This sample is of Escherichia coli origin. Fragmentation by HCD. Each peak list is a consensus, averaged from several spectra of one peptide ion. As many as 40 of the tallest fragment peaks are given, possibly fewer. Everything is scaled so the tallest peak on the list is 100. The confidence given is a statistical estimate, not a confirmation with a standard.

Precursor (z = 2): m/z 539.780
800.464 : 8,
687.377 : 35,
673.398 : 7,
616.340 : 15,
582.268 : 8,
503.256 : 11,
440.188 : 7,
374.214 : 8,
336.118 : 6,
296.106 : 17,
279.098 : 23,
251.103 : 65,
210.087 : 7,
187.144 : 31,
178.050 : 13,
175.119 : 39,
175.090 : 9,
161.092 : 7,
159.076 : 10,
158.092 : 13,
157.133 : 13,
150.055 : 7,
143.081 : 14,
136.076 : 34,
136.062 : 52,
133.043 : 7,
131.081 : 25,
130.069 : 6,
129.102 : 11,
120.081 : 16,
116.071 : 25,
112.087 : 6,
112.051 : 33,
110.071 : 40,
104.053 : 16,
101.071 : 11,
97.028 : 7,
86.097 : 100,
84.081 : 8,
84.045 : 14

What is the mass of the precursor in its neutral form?
With 1.00728 as the proton mass, (m/z − 1.00728) × 2 = 1077.545 Da.

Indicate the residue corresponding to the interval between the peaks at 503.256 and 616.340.
The spacing comes out at 113.084. That corresponds to leucine or isoleucine (L/I), residue mass 113.084.

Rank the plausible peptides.
1. DYIAIEQAR	very high

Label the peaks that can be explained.
m/z 84.045: Imm-E-H2O
m/z 86.097: Imm-L/I
m/z 101.071: Imm-Q
m/z 112.087: Imm-R-NH3
m/z 136.076: Imm-Y
m/z 158.092: y1-NH3
m/z 175.119: y1
m/z 251.103: a2
m/z 279.098: b2
m/z 374.214: y3
m/z 503.256: y4
m/z 616.340: y5
m/z 687.377: y6
m/z 800.464: y7

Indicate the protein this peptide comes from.
Sensor histidine kinase YpdA (ypdA, P0AA93), residues 425 to 433.

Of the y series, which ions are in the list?
y1, y3, y4, y5, y6 and y7.